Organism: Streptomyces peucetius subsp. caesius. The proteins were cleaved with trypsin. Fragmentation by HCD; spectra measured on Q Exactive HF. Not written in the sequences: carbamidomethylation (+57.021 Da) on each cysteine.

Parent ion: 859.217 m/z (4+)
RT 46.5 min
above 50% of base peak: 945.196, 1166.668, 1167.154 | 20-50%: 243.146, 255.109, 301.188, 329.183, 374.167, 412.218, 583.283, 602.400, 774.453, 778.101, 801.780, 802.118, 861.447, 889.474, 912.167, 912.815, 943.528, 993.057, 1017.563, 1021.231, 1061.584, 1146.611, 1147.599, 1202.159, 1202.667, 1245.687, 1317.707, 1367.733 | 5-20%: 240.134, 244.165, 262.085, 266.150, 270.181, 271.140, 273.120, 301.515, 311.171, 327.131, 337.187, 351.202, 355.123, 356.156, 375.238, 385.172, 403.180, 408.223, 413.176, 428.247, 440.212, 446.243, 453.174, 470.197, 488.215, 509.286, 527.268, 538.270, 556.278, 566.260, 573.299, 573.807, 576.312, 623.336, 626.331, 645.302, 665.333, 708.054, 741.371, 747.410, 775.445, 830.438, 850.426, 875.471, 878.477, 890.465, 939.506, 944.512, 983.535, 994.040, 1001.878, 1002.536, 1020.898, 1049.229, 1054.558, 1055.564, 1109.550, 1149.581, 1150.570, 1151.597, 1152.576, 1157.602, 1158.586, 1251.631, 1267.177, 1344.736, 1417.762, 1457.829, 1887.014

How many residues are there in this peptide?
Length: 33 residues.

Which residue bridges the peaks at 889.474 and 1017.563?
Peak-to-peak difference 128.089; matches lysine (K), residue mass 128.095.

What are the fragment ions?
375.238	y3
602.400	y5
774.453	y7
889.474	y8
1017.563	y9
509.286	y9^2+
1146.611	y10
573.807	y10^2+
1245.687	y11
623.336	y11^2+
1344.736	y12
1457.829	y13
943.528	y17^2+
993.057	y18^2+
1061.584	y19^2+
708.054	y19^3+
1166.668	y21^2+
778.101	y21^3+
1202.159	y22^2+
801.780	y22^3+
878.477	y24^3+
1367.733	y25^2+
912.167	y25^3+
945.196	y26^3+
1001.878	y28^3+
1020.898	y29^3+
1054.558	y30^3+
273.120	b3
374.167	b4
488.215	b6
255.109	b3-H2O
356.156	b4-H2O
413.176	b5-H2O
470.197	b6-H2O
583.283	b7-H2O
270.181	int. GIV
329.183	int. TGGI
403.180	int. TTEA
802.118	y22^3+ iso1
1021.231	y29^3+ iso1
1202.667	y22^2+ iso1

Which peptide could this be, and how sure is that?
* GSQTGGIVTTEAPIHVSNVQLVVEKDGN[Deamidated]KVVTR (98%)

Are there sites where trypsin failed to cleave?
2 missed, following K25 and K29.

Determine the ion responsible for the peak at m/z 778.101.
The ion observed at m/z 778.101 is y21^3+. It represents the last 21 residues (PIHVSNVQLVVEKDGNKVVTR), charge 3+.